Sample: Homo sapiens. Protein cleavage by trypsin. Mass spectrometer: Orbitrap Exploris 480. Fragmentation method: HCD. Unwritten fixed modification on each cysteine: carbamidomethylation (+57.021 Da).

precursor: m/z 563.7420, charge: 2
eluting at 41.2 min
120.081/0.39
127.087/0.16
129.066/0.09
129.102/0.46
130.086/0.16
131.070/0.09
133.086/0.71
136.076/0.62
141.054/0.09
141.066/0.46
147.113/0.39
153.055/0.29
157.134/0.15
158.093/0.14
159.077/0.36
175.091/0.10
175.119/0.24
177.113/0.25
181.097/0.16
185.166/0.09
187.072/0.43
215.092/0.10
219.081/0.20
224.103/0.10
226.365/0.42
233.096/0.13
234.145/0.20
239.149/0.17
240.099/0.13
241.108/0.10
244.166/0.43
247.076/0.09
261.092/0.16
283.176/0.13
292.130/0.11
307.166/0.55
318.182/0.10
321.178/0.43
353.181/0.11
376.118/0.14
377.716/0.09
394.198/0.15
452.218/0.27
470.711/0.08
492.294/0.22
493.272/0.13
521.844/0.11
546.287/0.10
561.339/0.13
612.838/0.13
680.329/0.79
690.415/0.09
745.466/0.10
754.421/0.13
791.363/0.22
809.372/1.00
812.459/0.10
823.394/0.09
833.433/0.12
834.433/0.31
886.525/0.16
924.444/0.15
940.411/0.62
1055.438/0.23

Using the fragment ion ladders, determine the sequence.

Charge 2+ and m/z 563.7420 put the neutral mass of the precursor at 1125.469 Da.

Start at 19.018 (water plus a proton) and follow the y series from the C-terminus:
y1 147.113: +128.095 = K
y2 234.145: +87.032 = S
y3 321.178: +87.033 = S
y4 452.218: +131.040 = M
y6 680.329: +228.111 = a gap that could be D + L/I, or E + V, or M + P
y7 809.372: +129.043 = E
y8 940.411: +131.039 = M
y9 1055.438: +115.027 = D
Last y ion to whole peptide (MH+): 71.04 = A

These singly charged ions give only part of the sequence: ADME[228.111]MSSK.

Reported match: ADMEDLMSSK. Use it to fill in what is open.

DL accounts for the 228.111 gap (calc. 228.111).
Calculated mass 1125.468 Da; observed 1125.469 Da.

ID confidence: near certain
Marked peaks: y1-H2O = 129.102; y1-NH3 = 130.086; y1 = 147.113; a2 = 159.077; b2 = 187.072; y2 = 234.145; y3 = 321.178; DME internal = 376.118; y4 = 452.218; y8^2 = 470.711; y6 = 680.329; y7-H2O = 791.363; y7 = 809.372; y8 = 940.411; y9 = 1055.438